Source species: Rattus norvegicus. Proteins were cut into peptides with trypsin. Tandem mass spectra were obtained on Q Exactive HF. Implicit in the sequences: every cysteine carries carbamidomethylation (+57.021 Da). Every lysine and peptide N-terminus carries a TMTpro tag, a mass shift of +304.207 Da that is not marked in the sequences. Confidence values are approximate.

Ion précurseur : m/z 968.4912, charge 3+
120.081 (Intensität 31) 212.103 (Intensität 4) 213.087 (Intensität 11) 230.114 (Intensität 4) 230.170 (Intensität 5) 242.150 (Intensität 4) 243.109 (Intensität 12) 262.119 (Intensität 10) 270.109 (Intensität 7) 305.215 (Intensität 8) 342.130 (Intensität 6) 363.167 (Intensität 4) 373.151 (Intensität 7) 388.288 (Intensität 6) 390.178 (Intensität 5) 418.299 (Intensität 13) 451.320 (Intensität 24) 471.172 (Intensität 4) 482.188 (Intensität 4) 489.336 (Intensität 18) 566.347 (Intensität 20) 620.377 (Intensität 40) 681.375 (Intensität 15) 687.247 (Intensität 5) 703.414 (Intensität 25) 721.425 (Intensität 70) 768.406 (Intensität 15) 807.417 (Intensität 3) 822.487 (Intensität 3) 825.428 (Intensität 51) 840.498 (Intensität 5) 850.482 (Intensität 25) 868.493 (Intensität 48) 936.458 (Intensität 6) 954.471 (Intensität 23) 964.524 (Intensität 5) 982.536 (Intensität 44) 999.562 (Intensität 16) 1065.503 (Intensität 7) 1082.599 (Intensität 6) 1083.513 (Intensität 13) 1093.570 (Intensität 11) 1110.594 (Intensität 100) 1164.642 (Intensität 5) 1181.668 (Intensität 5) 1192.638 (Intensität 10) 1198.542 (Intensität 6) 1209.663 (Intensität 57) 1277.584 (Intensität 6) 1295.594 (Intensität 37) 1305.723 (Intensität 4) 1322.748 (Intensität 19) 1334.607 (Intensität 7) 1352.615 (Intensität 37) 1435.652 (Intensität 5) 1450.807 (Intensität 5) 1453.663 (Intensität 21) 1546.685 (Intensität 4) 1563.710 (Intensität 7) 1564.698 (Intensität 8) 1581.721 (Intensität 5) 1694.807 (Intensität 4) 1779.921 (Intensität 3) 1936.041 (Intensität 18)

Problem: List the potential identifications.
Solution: LAMTFNQVIQTGPDEEGSDDK
P(correct): 0.99
Alternatives: none in contention

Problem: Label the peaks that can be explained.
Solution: 120.081 immonium F, 212.103 internal QT-H2O, 213.087 internal PD, 230.114 internal QT, 242.150 internal IQ, 243.109 internal NQ, 262.119 internal FN, 270.109 internal GPD, 305.215 cleaved tag, 342.130 internal PDE, 363.167 internal TFN, 390.178 internal FNQ, 418.299 b1, 451.320 y1, 471.172 internal PDEE, 489.336 b2, 566.347 y2, 620.377 b3, 681.375 y3, 703.414 b4-H2O, 721.425 b4, 768.406 y4, 807.417 y5-H2O, 825.428 y5, 840.498 a5, 850.482 b5-H2O, 868.493 b5, 936.458 y6-H2O, 954.471 y6, 964.524 b6-H2O, 982.536 b6, 1065.503 y7-H2O, 1082.599 a7, 1083.513 y7, 1093.570 b7-NH3, 1110.594 b7, 1181.668 a8, 1192.638 b8-NH3, 1198.542 y8, 1209.663 b8, 1277.584 y9-H2O, 1295.594 y9, 1305.723 b9-NH3, 1322.748 b9, 1334.607 y10-H2O, 1352.615 y10, 1435.652 y11-H2O, 1450.807 b10, 1453.663 y11, 1563.710 y12-H2O, 1564.698 y12-NH3, 1581.721 y12, 1694.807 y13